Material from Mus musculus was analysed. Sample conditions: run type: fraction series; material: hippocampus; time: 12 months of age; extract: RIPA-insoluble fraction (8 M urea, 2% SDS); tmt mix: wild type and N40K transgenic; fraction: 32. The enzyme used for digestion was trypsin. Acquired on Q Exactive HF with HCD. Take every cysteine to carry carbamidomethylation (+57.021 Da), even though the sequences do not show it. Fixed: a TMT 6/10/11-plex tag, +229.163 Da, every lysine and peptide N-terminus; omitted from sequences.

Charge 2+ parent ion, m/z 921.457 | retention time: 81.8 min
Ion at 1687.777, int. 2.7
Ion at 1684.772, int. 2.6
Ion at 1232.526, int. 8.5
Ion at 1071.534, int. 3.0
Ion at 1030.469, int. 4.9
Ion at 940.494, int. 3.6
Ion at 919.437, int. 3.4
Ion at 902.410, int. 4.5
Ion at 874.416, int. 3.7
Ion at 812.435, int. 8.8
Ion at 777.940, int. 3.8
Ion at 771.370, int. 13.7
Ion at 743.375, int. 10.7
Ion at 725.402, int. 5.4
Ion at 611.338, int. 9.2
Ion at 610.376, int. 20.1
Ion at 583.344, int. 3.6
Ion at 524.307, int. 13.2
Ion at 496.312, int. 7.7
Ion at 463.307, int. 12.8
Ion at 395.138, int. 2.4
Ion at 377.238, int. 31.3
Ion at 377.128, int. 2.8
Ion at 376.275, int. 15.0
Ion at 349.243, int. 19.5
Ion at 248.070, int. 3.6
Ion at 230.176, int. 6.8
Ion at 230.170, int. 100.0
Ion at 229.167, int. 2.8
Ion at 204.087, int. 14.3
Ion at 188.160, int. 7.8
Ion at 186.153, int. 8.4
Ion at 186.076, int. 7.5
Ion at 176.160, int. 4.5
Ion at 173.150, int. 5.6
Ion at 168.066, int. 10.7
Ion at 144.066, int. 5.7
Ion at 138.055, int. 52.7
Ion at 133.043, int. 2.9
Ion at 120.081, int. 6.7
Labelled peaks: 376.275 = y_1 +K | 463.307 = y_2 +S | 610.376 = y_3 +F | 725.402 = y_4 +D | 812.435 = y_5 +S | 940.494 = y_6 +Q | 1071.534 = y_7 +M | 377.238 = b_1 +F | 524.307 = b_2 +F | 611.338 = b_3 +S | 771.370 = b_4 +C | 902.410 = b_5 +M | 1030.469 = b_6 +Q | 1232.526 = b_8 +SD | 349.243 = a_1 | 496.312 = a_2 | 583.344 = a_3 | 743.375 = a_4 | 874.416 = a_5 | 248.070 = internal-SC | 377.128 = internal-FSC-H2O | 395.138 = internal-FSC | 120.081 = imm. F | 133.043 = imm. C(cam) | 230.170 = intact tag
Candidates:
1) FFSCMQSDFSK	99%
Molecular formula: C77[13C]8H126N16[15N]2O23S2; Calculated monoisotopic mass: 1840.8894 Da; Backbone bonds with an ion: 10 of 10; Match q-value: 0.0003; Protein: NAD-dependent protein deacetylase sirtuin-2 (Sirt2, Q8VDQ8); Position in protein: 243-253; Species: Mus musculus; Precursor neutral mass: 1840.899 Da; Stretches of unproven order: none